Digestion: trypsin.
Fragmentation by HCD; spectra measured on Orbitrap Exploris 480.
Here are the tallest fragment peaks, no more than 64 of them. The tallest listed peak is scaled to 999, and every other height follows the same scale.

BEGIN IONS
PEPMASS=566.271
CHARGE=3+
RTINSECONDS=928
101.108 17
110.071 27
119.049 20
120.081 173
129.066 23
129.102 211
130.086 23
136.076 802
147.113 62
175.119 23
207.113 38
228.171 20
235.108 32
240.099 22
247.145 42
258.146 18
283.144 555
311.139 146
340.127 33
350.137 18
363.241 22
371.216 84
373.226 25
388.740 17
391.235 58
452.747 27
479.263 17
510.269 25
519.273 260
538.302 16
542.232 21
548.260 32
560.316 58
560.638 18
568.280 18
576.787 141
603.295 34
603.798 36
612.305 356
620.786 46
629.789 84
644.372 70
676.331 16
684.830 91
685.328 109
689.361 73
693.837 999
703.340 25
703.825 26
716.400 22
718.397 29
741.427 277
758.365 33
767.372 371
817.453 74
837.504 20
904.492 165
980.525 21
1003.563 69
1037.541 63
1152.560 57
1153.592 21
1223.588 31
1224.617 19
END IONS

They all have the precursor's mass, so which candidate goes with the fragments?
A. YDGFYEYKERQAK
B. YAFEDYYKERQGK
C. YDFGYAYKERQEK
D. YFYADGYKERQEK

D.

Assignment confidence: 99%
Peaks accounted for:
101.11: immonium K
120.08: immonium F
129.10: y1-18
130.09: y1-17
136.08: immonium Y
147.11: y1
207.11: internal YA-28
235.11: internal YA
258.15: y2-18
283.14: a2
311.14: b2
350.14: internal YAD
510.27: y8-18^2
519.27: y8^2
560.32: y4
576.79: y9^2
603.30: y10-18^2
603.80: y10-17^2
612.31: y10^2
684.83: y11-18^2
685.33: y11-17^2
689.36: y5
693.84: y11^2
758.37: y12-18^2
767.37: y12^2
817.45: y6
980.53: y7
1037.54: y8
1152.56: y9
Another precursor seems to contribute: KVYPPTSALR (2+, m/z 566.33): y1 175.12, b2 228.17, b3 391.24, y6 644.37, y7 741.43, y8 904.49, y9 1003.56